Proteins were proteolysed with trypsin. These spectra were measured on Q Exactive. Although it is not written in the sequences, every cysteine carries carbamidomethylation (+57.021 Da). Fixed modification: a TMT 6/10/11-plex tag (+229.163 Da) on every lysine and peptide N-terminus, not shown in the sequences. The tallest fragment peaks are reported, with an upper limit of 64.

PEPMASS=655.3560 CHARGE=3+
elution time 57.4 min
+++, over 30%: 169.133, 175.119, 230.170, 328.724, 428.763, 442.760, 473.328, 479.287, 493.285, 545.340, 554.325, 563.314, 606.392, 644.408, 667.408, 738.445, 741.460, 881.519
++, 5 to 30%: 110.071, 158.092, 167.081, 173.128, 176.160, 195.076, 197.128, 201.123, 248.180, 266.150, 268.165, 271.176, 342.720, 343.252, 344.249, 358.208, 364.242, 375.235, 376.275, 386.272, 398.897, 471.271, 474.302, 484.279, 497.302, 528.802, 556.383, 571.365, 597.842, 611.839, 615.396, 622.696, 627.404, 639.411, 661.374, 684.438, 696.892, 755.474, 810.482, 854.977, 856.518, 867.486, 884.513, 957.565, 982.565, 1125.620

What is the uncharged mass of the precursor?
1963.046 Da [(m/z − 1.00728) × 3].

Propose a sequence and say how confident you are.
{"RQGLAETAS[Phospho]PVAVSLR": "secure, 99%"}

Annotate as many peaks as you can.
- y1, 175.12
- y3, 375.24
- y4, 474.30
- y5, 545.34
- y6, 644.41
- y7, 741.46
- b1, 386.27
- b4, 684.44
- b4(2+), 342.72
- b5, 755.47
- b6, 884.51
- b6(2+), 442.76
- b7(2+), 493.29
- b8(2+), 528.80
- y1-NH3, 158.09
- y2-NH3, 271.18
- y3-NH3, 358.21
- y8-H3PO4, 810.48
- y9-H3PO4, 881.52
- y10-H3PO4, 982.57
- b2-NH3, 497.30
- b3-NH3, 554.33
- b4-NH3, 667.41
- b5-NH3, 738.45
- b6-NH3, 867.49
- b7-H2O(2+), 484.28
- b9-H3PO4, 1125.62
- b9-H3PO4(2+), 563.31
- b10-H3PO4(2+), 611.84
- b11-H3PO4(2+), 661.37
- b12-H3PO4(2+), 696.89
- a6, 856.52
- precursor-H3PO4(3+), 622.70
- int(PV-CO), 169.13
- int(SL-CO), 173.13
- int(PV), 197.13
- int(SL), 201.12
- int(PVA), 268.17
- whole tag, 230.17

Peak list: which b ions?
b1, b4, b5, b6, b7 and b8.

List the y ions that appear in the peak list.
y1, y3, y4, y5, y6 and y7.